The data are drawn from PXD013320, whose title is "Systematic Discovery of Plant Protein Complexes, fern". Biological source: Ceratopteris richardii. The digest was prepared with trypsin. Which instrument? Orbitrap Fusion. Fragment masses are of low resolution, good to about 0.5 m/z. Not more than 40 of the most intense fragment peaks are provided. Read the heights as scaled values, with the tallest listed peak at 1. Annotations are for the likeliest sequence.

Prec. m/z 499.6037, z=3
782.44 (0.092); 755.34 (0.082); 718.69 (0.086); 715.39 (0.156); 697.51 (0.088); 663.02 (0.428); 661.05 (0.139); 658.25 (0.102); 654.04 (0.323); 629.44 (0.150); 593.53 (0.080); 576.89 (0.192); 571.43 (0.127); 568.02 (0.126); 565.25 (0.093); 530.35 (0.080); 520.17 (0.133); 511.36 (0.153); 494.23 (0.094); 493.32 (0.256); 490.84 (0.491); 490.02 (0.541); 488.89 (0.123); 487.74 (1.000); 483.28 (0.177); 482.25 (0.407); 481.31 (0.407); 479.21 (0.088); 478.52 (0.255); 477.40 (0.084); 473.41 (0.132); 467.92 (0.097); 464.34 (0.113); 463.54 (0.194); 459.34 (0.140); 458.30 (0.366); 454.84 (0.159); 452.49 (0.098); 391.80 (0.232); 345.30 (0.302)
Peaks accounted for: y3 +PTK at 345.30 | y4 +L at 458.30 | y5 +L at 571.43 | y6 +S at 658.25 | y7 +G at 715.39 | y9^2 +EE at 487.74 | y12^2 +LHT at 663.02 | b7 at 782.44 | b7^2 at 391.80 | b11^2 at 576.89 | y4+i at 459.34
Peptide: ATLHTEEGSLLPTK, firm, 99%
Modified residues: none
Formula: C65H109N17O23
Calculated monoisotopic mass: 1495.7882 Da
Error: +0.7 ppm
Intensity explained: 37%
Bond coverage: 7 of 13
Protein's organism: Ceratopteris richardii
Measured neutral mass: 1495.789 Da